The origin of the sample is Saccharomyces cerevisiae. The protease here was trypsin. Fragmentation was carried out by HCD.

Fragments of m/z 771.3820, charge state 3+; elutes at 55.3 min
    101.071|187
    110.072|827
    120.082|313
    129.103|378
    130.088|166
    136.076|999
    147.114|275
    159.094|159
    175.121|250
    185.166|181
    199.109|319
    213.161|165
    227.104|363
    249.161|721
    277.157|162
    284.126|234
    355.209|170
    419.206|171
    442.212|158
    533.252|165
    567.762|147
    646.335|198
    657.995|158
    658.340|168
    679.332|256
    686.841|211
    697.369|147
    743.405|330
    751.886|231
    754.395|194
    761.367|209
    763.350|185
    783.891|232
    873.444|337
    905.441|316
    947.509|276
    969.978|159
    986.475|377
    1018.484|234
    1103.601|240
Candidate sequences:
#1 YIPEGWLQGQEHIDINPM(ox)R (confidence 0.99)
Modified residues: oxidation on M18
Formula: C103H154N28O31S
Calculated monoisotopic mass: 2311.1056 Da
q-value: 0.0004
Source protein: Isoleucine--tRNA ligase, mitochondrial (ISM1, P48526)
Protein's organism: Saccharomyces cerevisiae
Neutral mass: 2311.124 Da
Order taken from the database: Y1-I2, G5-W6, L7-I13, P17-M18
Fragment ions: 101.071 [imm Q] | 110.072 [imm H] | 136.076 [imm Y] | 159.094 [imm W] | 175.121 [y1] | 199.109 [int(PE-CO)] | 227.104 [int(PE)] | 249.161 [a2] | 277.157 [b2] | 284.126 [int(PEG)] | 355.209 [y3-CH4SO] | 419.206 [y3] | 533.252 [y4] | 646.335 [y5] | 679.332 [y17^3] | 697.369 [y6-CH4SO] | 761.367 [y6] | 783.891 [y13^2] | 873.444 [y15-CH4SO^2] | 905.441 [y15^2] | 947.509 [y8-CH4SO] | 969.978 [y16^2] | 1018.484 [y17^2]